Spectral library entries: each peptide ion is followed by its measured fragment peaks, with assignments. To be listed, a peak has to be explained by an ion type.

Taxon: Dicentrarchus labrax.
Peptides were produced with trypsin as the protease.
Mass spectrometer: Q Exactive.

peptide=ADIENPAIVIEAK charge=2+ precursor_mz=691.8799
pico 102.055 intens. 0.070 "imm. E" / pico 129.102 intens. 0.185 "y1-H2O" /
pico 130.086 intens. 0.062 "y1-NH3" / pico 147.113 intens. 0.133 "y1" /
pico 159.076 intens. 0.067 "a2" / pico 169.097 intens. 0.167 "PA internal" /
pico 187.071 intens. 0.118 "b2" / pico 201.123 intens. 0.139 "y2-NH3" /
pico 212.103 intens. 0.091 "NP internal" / pico 213.160 intens. 0.067 "IV internal" /
pico 215.139 intens. 0.112 "IE-CO internal" / pico 218.150 intens. 0.281 "y2" /
pico 226.082 intens. 0.086 "EN-H2O internal" / pico 229.118 intens. 0.088 "DI internal" /
pico 243.134 intens. 0.273 "IE internal" / pico 244.093 intens. 0.061 "EN internal" /
pico 272.160 intens. 0.064 "a3" / pico 282.181 intens. 0.218 "PAI internal" /
pico 283.140 intens. 0.084 "NPA internal" / pico 300.155 intens. 0.242 "b3" /
pico 329.181 intens. 0.180 "y3-H2O" / pico 347.192 intens. 0.156 "y3" /
pico 357.176 intens. 0.113 "IEN internal" / pico 381.249 intens. 0.335 "PAIV internal" /
pico 396.224 intens. 0.112 "NPAI internal" / pico 420.763 intens. 0.087 "y8²⁺" /
pico 429.197 intens. 0.117 "b4" / pico 460.276 intens. 0.296 "y4" /
pico 494.333 intens. 0.094 "PAIVI internal" / pico 559.345 intens. 0.367 "y5" /
pico 623.376 intens. 0.111 "PAIVIE internal" / pico 672.429 intens. 0.186 "y6" /
pico 743.465 intens. 0.107 "y7" / pico 840.517 intens. 1.000 "y8" /
pico 954.561 intens. 0.324 "y9" / pico 1083.603 intens. 0.167 "y10"
Est. probability: 0.99

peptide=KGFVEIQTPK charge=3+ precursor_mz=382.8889
pico 84.045 intens. 0.183 "imm. E-H2O" / pico 84.081 intens. 0.341 "imm. K-NH3" /
pico 86.097 intens. 1.000 "imm. L/I" / pico 101.071 intens. 0.061 "imm. Q" /
pico 102.055 intens. 0.164 "imm. E" / pico 120.081 intens. 0.207 "imm. F" /
pico 129.102 intens. 0.167 "y1-H2O" / pico 130.086 intens. 0.090 "y1-NH3" /
pico 147.113 intens. 0.131 "y1" / pico 169.097 intens. 0.063 "b2-NH3" /
pico 186.124 intens. 0.085 "b2" / pico 226.155 intens. 0.046 "y2-H2O" /
pico 244.165 intens. 0.237 "y2" / pico 315.181 intens. 0.036 "b3-H2O" /
pico 333.192 intens. 0.046 "b3" / pico 345.213 intens. 0.058 "y3" /
pico 404.266 intens. 0.038 "a4" / pico 432.260 intens. 0.134 "b4" /
pico 455.261 intens. 0.049 "y4-H2O" / pico 456.243 intens. 0.054 "y4-NH3" /
pico 473.272 intens. 0.066 "y4" / pico 561.303 intens. 0.097 "b5" /
pico 586.356 intens. 0.052 "y5"
Est. probability: 0.99

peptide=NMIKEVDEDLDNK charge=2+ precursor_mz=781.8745
pico 129.103 intens. 1.000 "y1-H2O" / pico 147.113 intens. 0.248 "y1" /
pico 218.096 intens. 0.616 "a2" / pico 229.064 intens. 0.139 "b2-NH3" /
pico 244.129 intens. 0.123 "y2-NH3" / pico 246.091 intens. 0.803 "b2" /
pico 261.156 intens. 0.726 "y2" / pico 359.175 intens. 0.503 "b3" /
pico 376.183 intens. 0.205 "y3" / pico 489.270 intens. 0.160 "y4" /
pico 616.314 intens. 0.161 "b5" / pico 715.379 intens. 0.278 "b6" /
pico 733.339 intens. 0.270 "y6" / pico 947.429 intens. 0.263 "y8" /
pico 1076.475 intens. 0.377 "y9" / pico 1204.573 intens. 0.398 "y10" /
pico 1317.656 intens. 0.190 "y11"
Est. probability: 0.99

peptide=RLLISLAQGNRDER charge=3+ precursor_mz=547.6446
pico 157.108 intens. 0.077 "y1-H2O" / pico 158.092 intens. 0.040 "y1-NH3" /
pico 175.119 intens. 0.341 "y1" / pico 286.151 intens. 0.062 "y2-H2O" /
pico 304.162 intens. 1.000 "y2" / pico 496.361 intens. 0.072 "b4" /
pico 541.971 intens. 0.093 "p-NH3³⁺" / pico 565.381 intens. 0.051 "b5-H2O" /
pico 583.393 intens. 0.143 "b5" / pico 660.873 intens. 0.122 "b12-NH3²⁺" /
pico 668.481 intens. 0.069 "a6" / pico 669.386 intens. 0.625 "b12²⁺" /
pico 696.478 intens. 0.104 "b6" / pico 729.327 intens. 0.113 "y6-NH3" /
pico 733.907 intens. 0.082 "b13²⁺" / pico 739.517 intens. 0.039 "a7" /
pico 742.914 intens. 0.072 "y13²⁺" / pico 743.413 intens. 0.073 "y13²⁺ iso1" /
pico 767.514 intens. 0.086 "b7" / pico 857.386 intens. 0.072 "y7-NH3"
Est. probability: 0.99

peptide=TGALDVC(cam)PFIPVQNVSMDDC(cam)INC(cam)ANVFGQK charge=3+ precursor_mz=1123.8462
pico 243.108 intens. 0.145 "QN internal" / pico 245.128 intens. 0.198 "PF internal" /
pico 258.144 intens. 0.119 "y2-NH3" / pico 325.186 intens. 0.474 "b4-H2O" /
pico 332.192 intens. 0.604 "y3" / pico 333.155 intens. 0.071 "FGQ internal" /
pico 342.176 intens. 0.112 "VQN internal" / pico 343.197 intens. 0.076 "b4" /
pico 346.117 intens. 0.087 "NC(cam)A internal" / pico 358.212 intens. 0.111 "PFI internal" /
pico 375.133 intens. 0.072 "DVC(cam) internal" / pico 405.158 intens. 0.322 "C(cam)PF internal" /
pico 439.229 intens. 0.481 "PVQN internal" / pico 440.211 intens. 0.270 "b5-H2O" /
pico 458.224 intens. 0.284 "b5" / pico 479.260 intens. 1.000 "y4" /
pico 518.242 intens. 0.251 "C(cam)PFI internal" / pico 538.297 intens. 0.473 "PVQNV internal" /
pico 539.283 intens. 0.105 "b6-H2O" / pico 557.292 intens. 0.225 "b6" /
pico 578.329 intens. 0.261 "y5" / pico 689.327 intens. 0.072 "a7" /
pico 692.370 intens. 0.342 "y6" / pico 699.311 intens. 0.125 "b7-H2O" /
pico 717.321 intens. 0.270 "b7" / pico 763.408 intens. 0.307 "y7" /
pico 923.438 intens. 0.339 "y8" / pico 943.429 intens. 0.073 "b9-H2O" /
pico 961.443 intens. 0.259 "b9" / pico 986.422 intens. 0.122 "y17²⁺" /
pico 1020.459 intens. 0.072 "y9-NH3" / pico 1037.481 intens. 0.832 "y9" /
pico 1046.532 intens. 0.129 "a10" / pico 1056.522 intens. 0.153 "b10-H2O" /
pico 1074.526 intens. 0.564 "b10" / pico 1148.513 intens. 0.090 "y20²⁺" /
pico 1150.566 intens. 0.206 "y10" / pico 1310.596 intens. 0.181 "y11" /
pico 1425.619 intens. 0.180 "y12" / pico 1540.649 intens. 0.251 "y13" /
pico 1671.692 intens. 0.142 "y14" / pico 1741.690 intens. 0.088 "y15-NH3" /
pico 1758.721 intens. 0.426 "y15" / pico 1971.834 intens. 0.072 "y17"
Est. probability: 0.99

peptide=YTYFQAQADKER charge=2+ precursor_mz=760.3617
pico 120.081 intens. 0.299 "imm. F" / pico 136.076 intens. 1.000 "imm. Y" /
pico 175.120 intens. 0.180 "y1" / pico 237.123 intens. 0.280 "a2" /
pico 265.118 intens. 0.365 "b2" / pico 276.134 intens. 0.244 "FQ internal" /
pico 410.170 intens. 0.459 "b3-H2O" / pico 428.183 intens. 0.223 "b3" /
pico 432.257 intens. 0.459 "y3" / pico 546.775 intens. 0.249 "y9²⁺" /
pico 628.307 intens. 0.261 "y10²⁺" / pico 746.375 intens. 0.384 "y6" /
pico 817.413 intens. 0.754 "y7" / pico 945.464 intens. 0.560 "y8" /
pico 1092.538 intens. 0.500 "y9"
Est. probability: 0.99